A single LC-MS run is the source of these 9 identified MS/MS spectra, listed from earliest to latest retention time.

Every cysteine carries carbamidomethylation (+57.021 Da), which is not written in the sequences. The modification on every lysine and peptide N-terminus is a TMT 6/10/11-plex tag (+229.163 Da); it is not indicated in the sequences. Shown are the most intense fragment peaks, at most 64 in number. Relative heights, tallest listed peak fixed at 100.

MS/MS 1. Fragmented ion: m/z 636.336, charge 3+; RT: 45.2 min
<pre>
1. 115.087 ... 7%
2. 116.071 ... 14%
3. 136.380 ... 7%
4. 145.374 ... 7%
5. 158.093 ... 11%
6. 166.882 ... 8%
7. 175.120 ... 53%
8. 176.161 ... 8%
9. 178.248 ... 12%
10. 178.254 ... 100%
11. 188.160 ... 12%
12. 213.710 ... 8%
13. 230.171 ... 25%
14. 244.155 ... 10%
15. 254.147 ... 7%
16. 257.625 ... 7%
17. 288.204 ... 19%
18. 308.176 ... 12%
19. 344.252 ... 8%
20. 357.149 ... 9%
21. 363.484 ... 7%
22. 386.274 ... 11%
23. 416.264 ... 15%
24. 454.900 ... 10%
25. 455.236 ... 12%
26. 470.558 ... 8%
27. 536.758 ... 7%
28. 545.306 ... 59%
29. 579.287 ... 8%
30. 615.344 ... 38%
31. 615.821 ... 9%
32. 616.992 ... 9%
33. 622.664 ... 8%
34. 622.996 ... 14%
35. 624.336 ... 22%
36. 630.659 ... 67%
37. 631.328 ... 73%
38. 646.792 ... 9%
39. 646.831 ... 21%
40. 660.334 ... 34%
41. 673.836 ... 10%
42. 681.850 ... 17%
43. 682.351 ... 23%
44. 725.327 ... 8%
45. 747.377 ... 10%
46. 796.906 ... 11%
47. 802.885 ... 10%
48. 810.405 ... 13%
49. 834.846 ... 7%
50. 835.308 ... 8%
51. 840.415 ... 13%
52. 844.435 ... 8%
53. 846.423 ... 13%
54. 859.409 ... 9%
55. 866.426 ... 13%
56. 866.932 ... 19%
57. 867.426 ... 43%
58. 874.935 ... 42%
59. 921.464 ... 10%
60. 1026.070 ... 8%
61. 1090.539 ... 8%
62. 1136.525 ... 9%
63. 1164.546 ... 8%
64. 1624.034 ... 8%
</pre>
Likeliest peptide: RNDCKDDEQLR - 99%
Peak labels: p-NH3+++ = 630.659 | y4 = 545.306 | y1 = 175.120 | b3 = 615.344 | y5 = 660.334 | cleaved tag = 230.171 | b7++ isotope = 682.351 | b6++ = 624.336 | y8++ = 646.831 | y2 = 288.204 | b7++ = 681.850 | y3 = 416.264 | b9++ = 810.405 | b3++ = 308.176 | y1-NH3 = 158.093 | b1 = 386.274 | b6-NH3++ = 615.821

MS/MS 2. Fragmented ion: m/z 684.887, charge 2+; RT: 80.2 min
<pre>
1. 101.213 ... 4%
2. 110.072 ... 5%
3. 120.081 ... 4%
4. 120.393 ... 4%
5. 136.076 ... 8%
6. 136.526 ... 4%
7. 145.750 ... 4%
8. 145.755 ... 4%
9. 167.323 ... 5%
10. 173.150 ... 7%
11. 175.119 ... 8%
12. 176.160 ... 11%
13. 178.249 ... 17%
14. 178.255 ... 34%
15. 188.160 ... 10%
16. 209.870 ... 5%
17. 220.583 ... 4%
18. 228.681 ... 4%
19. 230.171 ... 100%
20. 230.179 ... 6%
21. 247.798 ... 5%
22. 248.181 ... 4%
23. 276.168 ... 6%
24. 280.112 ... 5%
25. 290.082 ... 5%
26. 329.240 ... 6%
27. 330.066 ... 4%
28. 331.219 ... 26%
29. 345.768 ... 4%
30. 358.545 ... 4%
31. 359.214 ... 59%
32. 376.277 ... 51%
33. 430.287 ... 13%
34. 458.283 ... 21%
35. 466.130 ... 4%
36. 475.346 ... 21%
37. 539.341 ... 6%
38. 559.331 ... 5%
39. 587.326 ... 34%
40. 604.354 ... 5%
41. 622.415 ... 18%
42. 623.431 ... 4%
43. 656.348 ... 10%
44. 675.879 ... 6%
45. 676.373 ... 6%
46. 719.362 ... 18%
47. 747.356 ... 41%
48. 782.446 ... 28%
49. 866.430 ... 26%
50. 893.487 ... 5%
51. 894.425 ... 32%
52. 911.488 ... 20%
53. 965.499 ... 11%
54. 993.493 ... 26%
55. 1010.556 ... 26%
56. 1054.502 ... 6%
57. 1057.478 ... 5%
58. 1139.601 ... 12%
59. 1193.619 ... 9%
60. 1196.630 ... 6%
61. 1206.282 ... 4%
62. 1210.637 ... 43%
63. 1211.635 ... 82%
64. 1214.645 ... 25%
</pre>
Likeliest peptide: EVECFVK - 99%
Peak labels: cleaved tag = 230.171 | b1 = 359.214 | y1 = 376.277 | b4 = 747.356 | b3 = 587.326 | b5 = 894.425 | y4 = 782.446 | y6 = 1010.556 | b6 = 993.493 | a5 = 866.430 | a1 = 331.219 | y2 = 475.346 | b2 = 458.283 | y5 = 911.488 | y3 = 622.415 | a4 = 719.362 | a2 = 430.287 | a6 = 965.499 | p-NH3++ = 676.373 | p-H2O++ = 675.879 | int(EC) = 290.082 | y5-H2O = 893.487 | a3 = 559.331 | immonium F = 120.081

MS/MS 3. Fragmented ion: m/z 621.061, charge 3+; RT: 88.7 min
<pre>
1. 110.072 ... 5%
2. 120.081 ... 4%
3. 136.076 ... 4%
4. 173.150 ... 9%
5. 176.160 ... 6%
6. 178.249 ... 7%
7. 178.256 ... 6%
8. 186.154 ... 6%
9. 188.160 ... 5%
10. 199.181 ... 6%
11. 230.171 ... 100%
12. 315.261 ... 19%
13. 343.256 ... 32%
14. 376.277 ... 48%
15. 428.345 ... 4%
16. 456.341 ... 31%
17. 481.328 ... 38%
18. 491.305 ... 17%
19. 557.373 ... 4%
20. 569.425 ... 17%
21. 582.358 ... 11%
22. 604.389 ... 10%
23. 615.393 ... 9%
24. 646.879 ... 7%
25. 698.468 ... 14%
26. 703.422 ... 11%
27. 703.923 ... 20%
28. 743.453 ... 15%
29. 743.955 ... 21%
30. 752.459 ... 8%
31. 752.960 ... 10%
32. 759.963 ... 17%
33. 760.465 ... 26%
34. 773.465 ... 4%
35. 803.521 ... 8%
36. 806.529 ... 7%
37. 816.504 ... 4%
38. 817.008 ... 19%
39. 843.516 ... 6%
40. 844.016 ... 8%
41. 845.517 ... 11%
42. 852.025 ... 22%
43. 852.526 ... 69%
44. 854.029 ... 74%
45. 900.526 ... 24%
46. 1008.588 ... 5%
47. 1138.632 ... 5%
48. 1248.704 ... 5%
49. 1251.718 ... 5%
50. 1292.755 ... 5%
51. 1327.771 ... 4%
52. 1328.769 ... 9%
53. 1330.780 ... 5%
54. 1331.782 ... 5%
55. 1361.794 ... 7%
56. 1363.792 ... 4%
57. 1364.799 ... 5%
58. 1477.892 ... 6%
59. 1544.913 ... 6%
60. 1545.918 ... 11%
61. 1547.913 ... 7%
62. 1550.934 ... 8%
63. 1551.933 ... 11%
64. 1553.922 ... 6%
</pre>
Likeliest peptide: LLIESDKIDK - 99%
Peak labels: cleaved tag = 230.171 | y1 = 376.277 | y4++ = 481.328 | b1 = 343.256 | b2 = 456.341 | y9++ isotope = 760.465 | b6 = 900.526 | b9++ isotope = 743.955 | a1 = 315.261 | y2 = 491.305 | b3 = 569.425 | y9++ = 759.963 | b9++ = 743.453 | b4 = 698.468 | y6++ = 582.358 | y8++ = 703.422 | y3 = 604.389 | y7++ = 646.879 | y7 = 1292.755 | a2 = 428.345

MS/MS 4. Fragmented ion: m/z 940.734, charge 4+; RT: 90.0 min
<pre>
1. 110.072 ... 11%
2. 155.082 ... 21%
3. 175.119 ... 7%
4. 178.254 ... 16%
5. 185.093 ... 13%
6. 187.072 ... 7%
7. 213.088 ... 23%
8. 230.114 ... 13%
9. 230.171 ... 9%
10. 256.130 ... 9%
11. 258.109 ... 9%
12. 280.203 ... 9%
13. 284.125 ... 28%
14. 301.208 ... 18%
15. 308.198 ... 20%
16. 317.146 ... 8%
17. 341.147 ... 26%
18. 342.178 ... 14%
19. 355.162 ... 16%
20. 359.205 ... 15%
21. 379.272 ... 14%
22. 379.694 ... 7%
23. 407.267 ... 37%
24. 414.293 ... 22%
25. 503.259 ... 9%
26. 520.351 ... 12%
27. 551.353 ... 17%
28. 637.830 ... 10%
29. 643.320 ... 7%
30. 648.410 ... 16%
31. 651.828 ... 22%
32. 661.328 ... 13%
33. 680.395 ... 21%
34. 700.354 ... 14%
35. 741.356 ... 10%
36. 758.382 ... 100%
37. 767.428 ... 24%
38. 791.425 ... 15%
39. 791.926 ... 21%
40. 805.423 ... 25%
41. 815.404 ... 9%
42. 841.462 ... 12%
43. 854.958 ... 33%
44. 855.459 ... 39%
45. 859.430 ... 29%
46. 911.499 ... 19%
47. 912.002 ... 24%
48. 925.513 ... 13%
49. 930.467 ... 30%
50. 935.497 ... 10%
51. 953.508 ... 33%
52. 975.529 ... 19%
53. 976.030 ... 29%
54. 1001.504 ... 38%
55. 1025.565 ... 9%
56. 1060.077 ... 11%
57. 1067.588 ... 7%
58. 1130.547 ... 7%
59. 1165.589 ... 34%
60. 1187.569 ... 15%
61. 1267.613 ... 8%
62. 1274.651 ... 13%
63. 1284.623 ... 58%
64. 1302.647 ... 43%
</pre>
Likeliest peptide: AIHESWPDHPPIVIQVSPDQPGEAATPGTGSPSR - 99%
Peak labels: y8 = 758.382 | y14 = 1284.623 | b9 = 1302.647 | b13++ isotope = 855.459 | y11 = 1001.504 | int(PPIV) = 407.267 | b8 = 1165.589 | b6 = 953.508 | b13++ = 854.958 | y10 = 930.467 | b15++ isotope = 976.030 | y9 = 859.430 | int(PGE) = 284.125 | int(PDQ) = 341.147 | b12++ = 805.423 | b5 = 767.428 | b14++ isotope = 912.002 | int(PD) = 213.088 | b2 = 414.293 | b9++ = 651.828 | int(PG) = 155.082 | b4 = 680.395 | int(PPI) = 308.198 | b15++ = 975.529 | b14++ = 911.499 | b1 = 301.208 | b3 = 551.353 | int(PGEA) = 355.162 | int(PPIVIQ) = 648.410 | y13 = 1187.569 | y3 = 359.205 | b10++ = 700.354 | y3-NH3 = 342.178 | a9 = 1274.651 | int(SP) = 185.093 | a6 = 925.513 | y7 = 661.328 | int(PPIVI) = 520.351 | immonium H = 110.072 | y8-NH3 = 741.356 | b6-H2O = 935.497 | cleaved tag = 230.171 | y5 = 503.259 | int(GEA) = 258.109 | int(TPG) = 256.130 | y1 = 175.119 | y7-H2O = 643.320 | y12 = 1130.547 | y8++ = 379.694 | int(GE) = 187.072

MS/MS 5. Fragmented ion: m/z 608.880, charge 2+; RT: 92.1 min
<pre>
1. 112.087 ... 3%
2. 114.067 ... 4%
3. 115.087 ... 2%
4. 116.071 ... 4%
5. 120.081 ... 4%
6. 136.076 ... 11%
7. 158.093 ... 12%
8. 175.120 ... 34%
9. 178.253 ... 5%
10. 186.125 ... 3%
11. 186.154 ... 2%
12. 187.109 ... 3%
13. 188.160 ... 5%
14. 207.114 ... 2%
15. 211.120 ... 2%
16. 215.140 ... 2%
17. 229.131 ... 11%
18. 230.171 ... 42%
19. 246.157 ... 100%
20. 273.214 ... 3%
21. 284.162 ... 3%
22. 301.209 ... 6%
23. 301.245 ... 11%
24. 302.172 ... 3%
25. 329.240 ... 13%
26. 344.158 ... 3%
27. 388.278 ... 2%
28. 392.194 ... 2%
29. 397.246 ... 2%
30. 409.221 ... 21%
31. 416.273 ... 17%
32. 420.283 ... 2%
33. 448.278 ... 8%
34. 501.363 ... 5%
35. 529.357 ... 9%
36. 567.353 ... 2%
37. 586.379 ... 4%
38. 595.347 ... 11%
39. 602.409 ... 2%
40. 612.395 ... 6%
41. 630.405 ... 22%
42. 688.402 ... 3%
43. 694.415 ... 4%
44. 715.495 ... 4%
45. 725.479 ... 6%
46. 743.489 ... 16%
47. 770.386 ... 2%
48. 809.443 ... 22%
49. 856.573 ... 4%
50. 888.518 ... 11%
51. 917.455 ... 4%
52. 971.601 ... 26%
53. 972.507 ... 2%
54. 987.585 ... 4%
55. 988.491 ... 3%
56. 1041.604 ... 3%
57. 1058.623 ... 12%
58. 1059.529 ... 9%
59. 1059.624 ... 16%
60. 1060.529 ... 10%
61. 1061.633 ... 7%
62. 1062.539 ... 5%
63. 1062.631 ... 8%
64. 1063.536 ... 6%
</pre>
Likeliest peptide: VSITLIDAR - 99%
Peak labels: y2 = 246.157 | cleaved tag = 230.171 | y1 = 175.120 | b7 = 971.601 | b4 = 630.405 | b2 = 416.273 | b5 = 743.489 | b1 = 329.240 | y1-NH3 = 158.093 | a1 = 301.245 | y2-NH3 = 229.131 | y8 = 888.518 | b3 = 529.357 | b4-H2O = 612.395 | b5-H2O = 725.479 | a3 = 501.363 | b6 = 856.573 | a5 = 715.495 | int(SIT) = 302.172 | int(SIT-H2O) = 284.162 | y3-NH3 = 344.158 | y6 = 688.402 | immonium R-NH3 = 112.087 | int(IT) = 215.140 | a4 = 602.409 | a2 = 388.278
Looks chimeric with: AFFVDYAR [z=2] - y3 = 409.221 | b2 = 448.278 | b3 = 595.347 | b4 = 694.415 | y6 = 770.386 | b5 = 809.443 | y7 = 917.455 | b6 = 972.507

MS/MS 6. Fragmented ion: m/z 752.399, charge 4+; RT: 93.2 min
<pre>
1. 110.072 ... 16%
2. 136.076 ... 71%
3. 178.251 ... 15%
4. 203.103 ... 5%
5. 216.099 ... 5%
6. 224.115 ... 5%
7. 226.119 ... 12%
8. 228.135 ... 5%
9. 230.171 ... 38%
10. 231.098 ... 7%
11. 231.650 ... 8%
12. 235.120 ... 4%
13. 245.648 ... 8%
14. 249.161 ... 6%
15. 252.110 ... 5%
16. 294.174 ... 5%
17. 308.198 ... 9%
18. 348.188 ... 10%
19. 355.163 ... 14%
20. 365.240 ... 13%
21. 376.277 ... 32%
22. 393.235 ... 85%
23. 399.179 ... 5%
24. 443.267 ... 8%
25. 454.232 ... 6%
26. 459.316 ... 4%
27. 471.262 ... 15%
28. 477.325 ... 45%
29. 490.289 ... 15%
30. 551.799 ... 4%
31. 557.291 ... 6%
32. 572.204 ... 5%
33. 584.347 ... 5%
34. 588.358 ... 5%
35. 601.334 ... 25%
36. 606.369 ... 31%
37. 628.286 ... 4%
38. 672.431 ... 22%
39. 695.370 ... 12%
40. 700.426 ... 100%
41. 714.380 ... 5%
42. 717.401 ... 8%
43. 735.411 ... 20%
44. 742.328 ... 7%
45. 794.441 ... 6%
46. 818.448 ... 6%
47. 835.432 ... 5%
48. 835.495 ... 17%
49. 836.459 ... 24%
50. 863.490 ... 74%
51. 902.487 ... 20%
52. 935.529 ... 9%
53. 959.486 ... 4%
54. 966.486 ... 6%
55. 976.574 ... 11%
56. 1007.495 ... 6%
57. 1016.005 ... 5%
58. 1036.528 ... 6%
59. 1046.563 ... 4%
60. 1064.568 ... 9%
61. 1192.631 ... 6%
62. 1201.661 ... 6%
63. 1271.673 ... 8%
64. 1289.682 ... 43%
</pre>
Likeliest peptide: YPPLYINTQFNHPQEVTEETK - 99%
Peak labels: b4 = 700.426 | b1 = 393.235 | b5 = 863.490 | immonium Y = 136.076 | y2 = 477.325 | y9 = 1289.682 | cleaved tag = 230.171 | y1 = 376.277 | y3 = 606.369 | int(PLYIN) = 601.334 | y5 = 836.459 | a4 = 672.431 | y4 = 735.411 | a5 = 835.495 | immonium H = 110.072 | int(PPLY) = 471.262 | b2 = 490.289 | int(PQE) = 355.163 | a1 = 365.240 | int(PQ) = 226.119 | b6 = 976.574 | int(PPL) = 308.198 | y7 = 1064.568 | y6 = 935.529 | y9-H2O = 1271.673 | y4-H2O = 717.401 | int(TE) = 231.098 | y15-NH3++ = 1007.495 | int(PQEV) = 454.232 | b15++ = 1036.528 | y5-H2O = 818.448 | y8 = 1192.631 | y15++ = 1016.005 | int(FNH) = 399.179 | y12-H2O++ = 835.432 | int(NH) = 252.110 | int(IN) = 228.135 | int(NT) = 216.099 | y3-H2O = 588.358 | int(TE-CO) = 203.103 | int(PPLYI) = 584.347 | int(NH-CO) = 224.115 | y2-H2O = 459.316 | int(HP) = 235.120 | y7-H2O = 1046.563

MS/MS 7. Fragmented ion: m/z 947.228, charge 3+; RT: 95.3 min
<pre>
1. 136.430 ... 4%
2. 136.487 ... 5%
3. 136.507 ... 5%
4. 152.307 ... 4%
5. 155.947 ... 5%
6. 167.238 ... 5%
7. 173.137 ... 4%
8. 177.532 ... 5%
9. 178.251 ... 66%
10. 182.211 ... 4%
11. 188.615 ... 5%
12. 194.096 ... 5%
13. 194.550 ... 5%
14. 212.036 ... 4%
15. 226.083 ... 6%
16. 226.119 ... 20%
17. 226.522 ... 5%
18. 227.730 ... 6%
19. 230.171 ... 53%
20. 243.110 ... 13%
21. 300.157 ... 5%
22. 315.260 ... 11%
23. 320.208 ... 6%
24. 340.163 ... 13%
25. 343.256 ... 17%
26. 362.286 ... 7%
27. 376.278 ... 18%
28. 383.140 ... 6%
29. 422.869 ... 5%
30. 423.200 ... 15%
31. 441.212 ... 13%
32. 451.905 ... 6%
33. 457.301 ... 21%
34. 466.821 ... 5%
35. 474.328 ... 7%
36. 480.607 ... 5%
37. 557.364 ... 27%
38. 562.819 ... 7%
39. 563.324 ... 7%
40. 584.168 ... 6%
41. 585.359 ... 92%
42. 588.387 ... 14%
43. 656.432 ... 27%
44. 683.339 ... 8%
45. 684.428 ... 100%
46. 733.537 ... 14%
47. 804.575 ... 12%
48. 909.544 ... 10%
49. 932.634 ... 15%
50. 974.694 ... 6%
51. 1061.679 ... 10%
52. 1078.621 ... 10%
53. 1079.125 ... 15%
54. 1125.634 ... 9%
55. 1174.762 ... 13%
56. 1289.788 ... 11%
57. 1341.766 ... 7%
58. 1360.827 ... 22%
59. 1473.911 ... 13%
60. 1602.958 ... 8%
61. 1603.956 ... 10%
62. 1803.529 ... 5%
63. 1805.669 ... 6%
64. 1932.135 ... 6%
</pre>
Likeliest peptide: INQVPQNTIEIADLEQAKK - 99%
Peak labels: b4 = 684.428 | b3 = 585.359 | cleaved tag = 230.171 | a4 = 656.432 | a3 = 557.364 | y8 = 1360.827 | b2 = 457.301 | int(PQ) = 226.119 | y1 = 376.278 | b1 = 343.256 | y4 = 932.634 | y15++ isotope = 1079.125 | y2 = 733.537 | y9 = 1473.911 | int(PQN) = 340.163 | y6 = 1174.762 | int(PQNT) = 441.212 | int(NQ) = 243.110 | y3 = 804.575 | a1 = 315.260 | y7 = 1289.788 | b6 = 909.544 | y15++ = 1078.621 | y5 = 1061.679 | y10 isotope = 1603.956 | int(PQNTIE) = 683.339 | y10 = 1602.958 | y4++ = 466.821 | int(IAD) = 300.157

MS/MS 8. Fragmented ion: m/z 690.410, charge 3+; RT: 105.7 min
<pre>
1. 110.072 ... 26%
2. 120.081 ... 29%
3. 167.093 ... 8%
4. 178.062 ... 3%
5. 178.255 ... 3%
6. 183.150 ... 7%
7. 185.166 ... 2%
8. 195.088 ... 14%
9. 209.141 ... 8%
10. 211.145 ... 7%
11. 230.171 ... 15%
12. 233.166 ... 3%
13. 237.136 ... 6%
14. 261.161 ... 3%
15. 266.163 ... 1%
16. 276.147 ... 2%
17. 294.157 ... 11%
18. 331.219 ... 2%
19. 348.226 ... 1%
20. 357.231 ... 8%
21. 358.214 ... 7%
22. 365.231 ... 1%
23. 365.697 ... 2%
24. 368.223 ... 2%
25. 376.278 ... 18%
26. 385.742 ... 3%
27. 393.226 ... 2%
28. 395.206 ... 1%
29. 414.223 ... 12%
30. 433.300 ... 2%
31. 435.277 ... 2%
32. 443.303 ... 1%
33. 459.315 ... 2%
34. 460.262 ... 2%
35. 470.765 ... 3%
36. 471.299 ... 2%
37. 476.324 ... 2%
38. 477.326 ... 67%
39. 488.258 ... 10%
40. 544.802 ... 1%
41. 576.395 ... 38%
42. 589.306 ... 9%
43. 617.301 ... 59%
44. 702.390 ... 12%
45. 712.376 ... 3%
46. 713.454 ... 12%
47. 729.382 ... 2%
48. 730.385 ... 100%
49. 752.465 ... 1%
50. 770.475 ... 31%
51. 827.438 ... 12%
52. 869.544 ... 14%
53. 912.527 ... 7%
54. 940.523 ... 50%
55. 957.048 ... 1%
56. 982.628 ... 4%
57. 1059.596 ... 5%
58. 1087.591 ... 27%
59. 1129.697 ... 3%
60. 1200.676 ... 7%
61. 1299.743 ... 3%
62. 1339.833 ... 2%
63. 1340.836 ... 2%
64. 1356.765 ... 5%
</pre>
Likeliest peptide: EEEIPIFLVGHVTK - 99%
Peak labels: b4 = 730.385 | y2 = 477.326 | b3 = 617.301 | b6 = 940.523 | y3 = 576.395 | y5 = 770.475 | immonium F = 120.081 | b7 = 1087.591 | immonium H = 110.072 | y1 = 376.278 | cleaved tag = 230.171 | int(GH) = 195.088 | y6 = 869.544 | b5 = 827.438 | y4 = 713.454 | a4 = 702.390 | int(VGH) = 294.157 | b2 = 488.258 | a3 = 589.306 | y4++ = 357.231 | int(GH-CO) = 167.093 | int(HV-CO) = 209.141 | b8 = 1200.676 | int(IP-CO) = 183.150 | int(PIF) = 358.214 | a6 = 912.527 | int(IP) = 211.145 | int(HV) = 237.136 | b10 = 1356.765 | a7 = 1059.596 | y7 = 982.628 | int(IF-CO) = 233.166 | int(IF) = 261.161 | y8 = 1129.697 | y5++ = 385.742 | b9 = 1299.743 | b4-H2O = 712.376 | a2 = 460.262 | a1 = 331.219 | y10 isotope = 1340.836 | int(VGHV) = 393.226 | int(IPIF) = 471.299 | y10 = 1339.833 | y6++ = 435.277 | y2-H2O = 459.315 | y4-H2O++ = 348.226 | y5-H2O = 752.465 | int(GHVT) = 395.206

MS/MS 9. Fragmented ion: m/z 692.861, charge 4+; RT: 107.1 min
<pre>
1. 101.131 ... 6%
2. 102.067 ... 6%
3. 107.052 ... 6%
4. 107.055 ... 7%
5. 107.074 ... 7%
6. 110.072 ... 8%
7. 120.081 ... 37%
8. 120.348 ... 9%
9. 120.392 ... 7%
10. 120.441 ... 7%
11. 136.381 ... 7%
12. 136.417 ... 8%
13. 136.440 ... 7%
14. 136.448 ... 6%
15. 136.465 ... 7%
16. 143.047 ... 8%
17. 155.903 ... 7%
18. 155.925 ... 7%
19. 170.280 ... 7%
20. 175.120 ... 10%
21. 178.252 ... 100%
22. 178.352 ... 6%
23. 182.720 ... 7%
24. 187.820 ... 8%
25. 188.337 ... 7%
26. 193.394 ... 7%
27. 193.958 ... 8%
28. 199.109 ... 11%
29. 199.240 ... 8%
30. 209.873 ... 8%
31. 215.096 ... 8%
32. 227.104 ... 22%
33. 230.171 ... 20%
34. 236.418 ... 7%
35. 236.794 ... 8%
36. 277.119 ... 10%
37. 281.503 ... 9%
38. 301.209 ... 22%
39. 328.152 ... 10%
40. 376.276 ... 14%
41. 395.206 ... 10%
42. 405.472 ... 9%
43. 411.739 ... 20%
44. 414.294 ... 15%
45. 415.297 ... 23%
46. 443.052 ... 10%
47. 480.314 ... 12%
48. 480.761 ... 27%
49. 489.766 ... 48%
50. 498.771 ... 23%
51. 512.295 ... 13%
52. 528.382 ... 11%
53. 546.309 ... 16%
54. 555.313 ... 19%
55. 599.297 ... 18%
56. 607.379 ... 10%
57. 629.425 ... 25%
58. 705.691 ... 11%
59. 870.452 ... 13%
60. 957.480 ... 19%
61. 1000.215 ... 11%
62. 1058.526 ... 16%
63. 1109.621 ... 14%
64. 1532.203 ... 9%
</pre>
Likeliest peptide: LHLNDSSLVFEPETSSALGFGYR - 90%
Peak labels: b7-H2O++ = 489.766 | immonium F = 120.081 | b7++ = 498.771 | b5++ = 411.739 | cleaved tag = 230.171 | y9 = 957.480 | b8++ = 555.313 | y5 = 599.297 | y10 = 1058.526 | b8-H2O++ = 546.309 | b8 = 1109.621 | y8 = 870.452 | b2 = 480.314 | y1 = 175.120 | y3 = 395.206 | int(PET) = 328.152 | immonium H = 110.072

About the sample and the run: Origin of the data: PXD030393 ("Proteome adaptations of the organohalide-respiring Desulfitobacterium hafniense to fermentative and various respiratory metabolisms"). The sample material stems from Desulfitobacterium hafniense DCB-2. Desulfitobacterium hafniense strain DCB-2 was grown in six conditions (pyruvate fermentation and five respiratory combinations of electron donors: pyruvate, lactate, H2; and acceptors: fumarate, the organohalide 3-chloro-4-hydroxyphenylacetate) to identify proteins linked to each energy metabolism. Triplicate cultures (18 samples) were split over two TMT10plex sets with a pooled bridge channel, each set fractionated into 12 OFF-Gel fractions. Digestion protease: trypsin. MS2 spectra: HCD, acquired on Orbitrap Fusion Lumos.